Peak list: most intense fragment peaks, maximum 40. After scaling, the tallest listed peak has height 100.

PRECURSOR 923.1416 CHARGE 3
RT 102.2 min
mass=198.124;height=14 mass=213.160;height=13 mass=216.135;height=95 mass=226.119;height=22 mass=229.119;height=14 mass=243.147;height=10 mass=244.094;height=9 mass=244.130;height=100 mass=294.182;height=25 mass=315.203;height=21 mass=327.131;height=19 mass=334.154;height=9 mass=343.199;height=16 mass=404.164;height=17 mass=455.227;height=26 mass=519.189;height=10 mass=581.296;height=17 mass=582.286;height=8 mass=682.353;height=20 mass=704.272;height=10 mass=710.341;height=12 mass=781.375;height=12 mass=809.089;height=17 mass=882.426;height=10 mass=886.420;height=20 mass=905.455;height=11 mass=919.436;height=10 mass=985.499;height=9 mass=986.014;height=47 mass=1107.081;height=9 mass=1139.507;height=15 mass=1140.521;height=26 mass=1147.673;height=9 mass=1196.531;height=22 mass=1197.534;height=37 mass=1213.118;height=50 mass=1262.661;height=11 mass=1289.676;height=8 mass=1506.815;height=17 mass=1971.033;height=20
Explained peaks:
294.18  y2 +FK
682.35  y5 +PQY
1147.67  y9
1506.82  y12 +PFD
1971.03  y16
986.01  y16++
1107.08  y18++ +NK
1213.12  y20++ +PD
809.09  y20+++
1262.66  y21++ +V
244.13  b2 +[Carbamidomethyl]-SV
343.20  b3 +V
226.12  b2-H2O
216.14  a2
315.20  a3
213.16  internal VL
243.15  internal NK
327.13  internal PDN
455.23  internal PDNK
Candidate peptides:
- [Carbamidomethyl]-SVVPDNKPFGYPFDRPVLPQYFK (40%)
- other (60%)

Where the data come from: The sample analysed here came from Bombyx mori. Recorded for this sample: material: whole animal; time: pupa, day 3 post-pupation; stage: pupa. The proteins underwent trypsin digestion. Spectra from Orbitrap Exploris 480, fragmentation method HCD.